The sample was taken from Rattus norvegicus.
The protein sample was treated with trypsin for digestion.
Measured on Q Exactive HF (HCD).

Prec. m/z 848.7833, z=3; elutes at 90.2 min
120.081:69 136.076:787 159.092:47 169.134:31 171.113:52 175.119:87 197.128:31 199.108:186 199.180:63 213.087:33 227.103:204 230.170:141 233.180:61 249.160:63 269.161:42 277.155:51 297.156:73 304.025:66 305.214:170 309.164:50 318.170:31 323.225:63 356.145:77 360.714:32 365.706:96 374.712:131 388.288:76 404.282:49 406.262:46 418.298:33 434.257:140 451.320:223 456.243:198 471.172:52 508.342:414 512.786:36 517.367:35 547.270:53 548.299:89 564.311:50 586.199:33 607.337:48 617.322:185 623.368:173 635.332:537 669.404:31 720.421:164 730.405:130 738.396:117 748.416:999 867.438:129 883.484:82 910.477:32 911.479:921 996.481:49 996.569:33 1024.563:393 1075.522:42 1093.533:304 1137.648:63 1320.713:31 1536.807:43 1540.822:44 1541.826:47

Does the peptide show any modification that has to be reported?
Yes, modified as follows: a TMTpro tag on the N-terminus and a TMTpro tag on K18.

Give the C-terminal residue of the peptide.
K = lysine.

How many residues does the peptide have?
Its length is 18 residues.

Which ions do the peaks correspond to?
136.08,imm(Y)
171.11,int(IG)
199.11,int(PE-CO)
227.10,int(PE)
249.16,int(IY-CO)
277.16,int(IY)
305.21,cleaved tag
356.15,int(PEE)
406.26,a_1
434.26,b_1
451.32,y_1
471.17,int(PEED)
508.34,y_2
547.27,y_7(2+)
548.30,b_2
586.20,int(PEEDD)
607.34,a_3
617.32,b_3-H2O
623.37,y_3
635.33,b_3
720.42,a_4
730.41,b_4-H2O
738.40,y_4
748.42,b_4
867.44,y_5
883.48,a_5
911.48,b_5
996.48,y_6
996.57,a_6
1024.56,b_6
1075.52,y_7-H2O
1093.53,y_7
1137.65,b_7
1320.71,b_10-H2O

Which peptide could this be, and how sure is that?
(+304.21)-ENSIYLIGGSIPEEDDGK(+304.21), very high

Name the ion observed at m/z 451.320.
m/z 451.320 is labelled y_1, which refers to the last residue (K), charge 1+.

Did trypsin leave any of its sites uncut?
No missed cleavages.